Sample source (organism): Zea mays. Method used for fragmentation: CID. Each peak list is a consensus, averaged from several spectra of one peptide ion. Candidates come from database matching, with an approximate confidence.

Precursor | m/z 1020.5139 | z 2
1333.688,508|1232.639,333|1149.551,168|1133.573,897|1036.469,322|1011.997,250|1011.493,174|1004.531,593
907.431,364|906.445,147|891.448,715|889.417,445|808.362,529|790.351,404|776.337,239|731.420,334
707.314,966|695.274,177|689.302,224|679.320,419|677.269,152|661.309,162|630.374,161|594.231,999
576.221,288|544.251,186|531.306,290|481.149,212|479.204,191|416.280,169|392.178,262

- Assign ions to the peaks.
  392.18,b3+
416.28,y4+
479.20,b4+
481.15,DYSD internal
531.31,y5+
576.22,b5-H2O+
594.23,b5+
630.37,y6+
679.32,a6+
689.30,b6-H2O+
707.31,b6+
731.42,y7+
790.35,b7-H2O+
808.36,b7+
889.42,b8-H2O+
891.45,y8+
906.45,y16++
907.43,b8+
1004.53,y9+
1011.49,precursor-H2O++
1012.00,precursor-H2O++ 13C
1036.47,b9+
1133.57,y10+
1149.55,b10+
1232.64,y11+
1333.69,y12+

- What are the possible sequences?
  LDYSDITVELC(cam)TVDGLVK
Chance of being right: 0.99
Runners-up: -

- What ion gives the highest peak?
  mz=594.231; ion=b5+; description=the first 5 residues (LDYSD), charge 1+

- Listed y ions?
  y4, y5, y6, y7, y8, y9, y10, y11, y12 and y16.

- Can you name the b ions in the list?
  b3, b4, b5, b6, b7, b8, b9 and b10.